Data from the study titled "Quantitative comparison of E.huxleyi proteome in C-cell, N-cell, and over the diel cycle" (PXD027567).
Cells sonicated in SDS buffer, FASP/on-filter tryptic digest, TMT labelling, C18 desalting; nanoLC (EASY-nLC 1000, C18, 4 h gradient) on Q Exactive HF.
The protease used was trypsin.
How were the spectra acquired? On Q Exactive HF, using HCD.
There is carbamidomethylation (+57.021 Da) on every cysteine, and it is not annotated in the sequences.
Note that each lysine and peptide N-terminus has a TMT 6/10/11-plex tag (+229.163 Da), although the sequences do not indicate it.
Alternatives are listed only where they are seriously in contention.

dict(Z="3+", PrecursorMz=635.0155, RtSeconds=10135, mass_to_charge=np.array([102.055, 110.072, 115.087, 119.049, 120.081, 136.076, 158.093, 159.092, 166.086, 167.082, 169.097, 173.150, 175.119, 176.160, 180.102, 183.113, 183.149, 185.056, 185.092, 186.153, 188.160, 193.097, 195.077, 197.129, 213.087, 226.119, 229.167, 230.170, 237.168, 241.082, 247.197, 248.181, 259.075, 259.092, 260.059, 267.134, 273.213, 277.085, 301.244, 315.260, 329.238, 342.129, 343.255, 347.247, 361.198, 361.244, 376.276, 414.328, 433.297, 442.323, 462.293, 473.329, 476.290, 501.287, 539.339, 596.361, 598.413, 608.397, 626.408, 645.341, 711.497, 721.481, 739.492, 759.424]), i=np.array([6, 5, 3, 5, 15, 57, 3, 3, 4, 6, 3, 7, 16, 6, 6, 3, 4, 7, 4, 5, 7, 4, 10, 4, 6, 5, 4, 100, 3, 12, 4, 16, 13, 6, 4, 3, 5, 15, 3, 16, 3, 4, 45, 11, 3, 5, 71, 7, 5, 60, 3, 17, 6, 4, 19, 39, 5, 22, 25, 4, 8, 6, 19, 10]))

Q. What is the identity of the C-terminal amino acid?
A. The residue is lysine (K).

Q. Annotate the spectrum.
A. 230.170 tag ion | 376.276 y1 | 442.323 b2 | 136.076 Y immonium | 343.255 b1 | 596.361 y3 | 626.408 b4 | 608.397 b4-H2O | 539.339 y2 | 739.492 b5 | 315.260 a1 | 277.085 int(M[Oxidation]E) | 259.075 int(M[Oxidation]E-H2O) | 241.082 int(EE-H2O) | 759.424 y4 | 711.497 a5 | 414.328 a2 | 102.055 E immonium | 167.082 int(PS-H2O) | 259.092 int(EE) | 721.481 b5-H2O | 598.413 a4 | 197.129 int(VP) | 185.092 int(PS)

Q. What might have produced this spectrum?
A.
1. IVPSLM[Oxidation]EEYGYK | 0.99

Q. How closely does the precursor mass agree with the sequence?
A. The deviation from the calculated m/z of 635.0144 is +1.7 ppm.